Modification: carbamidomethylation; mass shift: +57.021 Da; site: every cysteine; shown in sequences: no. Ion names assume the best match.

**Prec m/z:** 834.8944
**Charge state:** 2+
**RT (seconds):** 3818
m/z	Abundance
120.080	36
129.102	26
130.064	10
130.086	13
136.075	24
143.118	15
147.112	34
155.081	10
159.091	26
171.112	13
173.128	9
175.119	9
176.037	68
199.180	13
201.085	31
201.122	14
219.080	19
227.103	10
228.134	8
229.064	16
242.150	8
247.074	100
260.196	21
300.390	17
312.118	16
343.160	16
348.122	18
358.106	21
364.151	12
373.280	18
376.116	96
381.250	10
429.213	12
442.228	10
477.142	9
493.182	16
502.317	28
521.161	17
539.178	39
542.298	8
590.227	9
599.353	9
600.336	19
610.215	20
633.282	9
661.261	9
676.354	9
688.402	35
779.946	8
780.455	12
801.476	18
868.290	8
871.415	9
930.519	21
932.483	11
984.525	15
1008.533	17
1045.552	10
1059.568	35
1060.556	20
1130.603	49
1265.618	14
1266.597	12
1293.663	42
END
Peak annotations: {"147.112": "y1+", "260.196": "y2+", "373.280": "y3+", "502.317": "y4+", "688.402": "y5+", "801.476": "y6+", "930.519": "y7+", "1059.568": "y8+", "1130.603": "y9+", "1293.663": "y10+", "176.037": "b1+", "247.074": "b2+", "376.116": "b3+", "539.178": "b4+", "610.215": "b5+", "868.290": "b7+", "129.102": "y1-H2O+", "130.086": "y1-NH3+", "229.064": "b2-H2O+", "312.118": "b3-CH4SO+", "358.106": "b3-H2O+", "219.080": "a2+", "348.122": "a3+", "201.085": "internal AE", "364.151": "internal AEY", "429.213": "internal ELW", "542.298": "internal LWEL", "136.075": "imm(Y)", "159.091": "imm(W)"}
Interpretation: [Formyl]-M[Oxidation]AEYAEELWELLK
Confidence in the match: 90%
Modified residues: formylation on the N-terminus and oxidation on M1
Molecular formula: C76H113N15O25S
Calculated monoisotopic mass: 1667.7753 Da
Precursor mass error: -0.6 ppm
Share of listed intensity explained: 66%
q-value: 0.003
Residues the ladder does not order: none

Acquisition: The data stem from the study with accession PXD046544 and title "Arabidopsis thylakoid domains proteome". The sample derives from Arabidopsis thaliana. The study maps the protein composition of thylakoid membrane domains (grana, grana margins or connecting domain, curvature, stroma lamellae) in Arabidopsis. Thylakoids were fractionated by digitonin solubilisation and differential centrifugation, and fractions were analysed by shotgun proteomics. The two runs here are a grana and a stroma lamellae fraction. Sample conditions: strain: Col-0; genotype: wild type; material: thylakoid stroma lamellae fraction. The digestion used trypsin. Instrument used: Q Exactive. Fragmentation used: HCD.